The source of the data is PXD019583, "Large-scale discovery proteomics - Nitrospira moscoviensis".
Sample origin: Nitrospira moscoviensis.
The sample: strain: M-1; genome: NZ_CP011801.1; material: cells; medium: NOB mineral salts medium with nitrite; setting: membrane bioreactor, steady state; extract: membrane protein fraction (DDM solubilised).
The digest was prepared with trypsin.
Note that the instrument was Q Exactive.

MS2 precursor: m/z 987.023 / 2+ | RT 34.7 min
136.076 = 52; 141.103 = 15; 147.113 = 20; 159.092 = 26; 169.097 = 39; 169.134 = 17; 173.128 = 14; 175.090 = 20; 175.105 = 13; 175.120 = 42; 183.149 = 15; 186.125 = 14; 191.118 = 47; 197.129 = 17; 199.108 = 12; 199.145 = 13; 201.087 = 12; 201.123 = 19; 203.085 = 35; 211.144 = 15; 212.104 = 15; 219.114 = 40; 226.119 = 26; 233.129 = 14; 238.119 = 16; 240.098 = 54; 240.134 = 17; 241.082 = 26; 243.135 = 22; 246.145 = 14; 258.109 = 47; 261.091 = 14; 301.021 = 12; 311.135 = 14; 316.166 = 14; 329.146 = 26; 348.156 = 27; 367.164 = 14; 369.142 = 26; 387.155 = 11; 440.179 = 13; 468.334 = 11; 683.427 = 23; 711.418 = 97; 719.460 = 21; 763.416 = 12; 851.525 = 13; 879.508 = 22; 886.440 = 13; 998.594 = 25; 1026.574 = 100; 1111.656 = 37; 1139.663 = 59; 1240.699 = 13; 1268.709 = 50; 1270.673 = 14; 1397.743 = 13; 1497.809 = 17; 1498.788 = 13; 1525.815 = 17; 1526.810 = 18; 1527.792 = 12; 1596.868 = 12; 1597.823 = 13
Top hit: VVLRDGAPAFIEQEAMAGV
Certainty: high, 90%
Modifications: none
Elemental formula: C87H141N23O27S
Bond coverage: 11 of 18
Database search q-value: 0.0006
From protein: Negative regulator of genetic competence ClpC/MecB (clpC, A0A0K2GD33)
Location: 790-808
Taxon: Nitrospira moscoviensis
Observed mass: 1972.031 Da
Peak assignments:
y2	175.105
b2	199.145
int. GAP	226.119
int. APA	240.134
y3	246.145
int. QEA-H2O	311.135
int. PAF	316.166
int. QEA	329.146
int. EQE-H2O	369.142
int. EQE	387.155
b4	468.334
a7	683.427
b7	711.418
b14^2	763.416
b9	879.508
b10	1026.574
b11	1139.663
b12	1268.709
a14	1497.809
b14	1525.815
b14+i	1526.810
b15	1596.868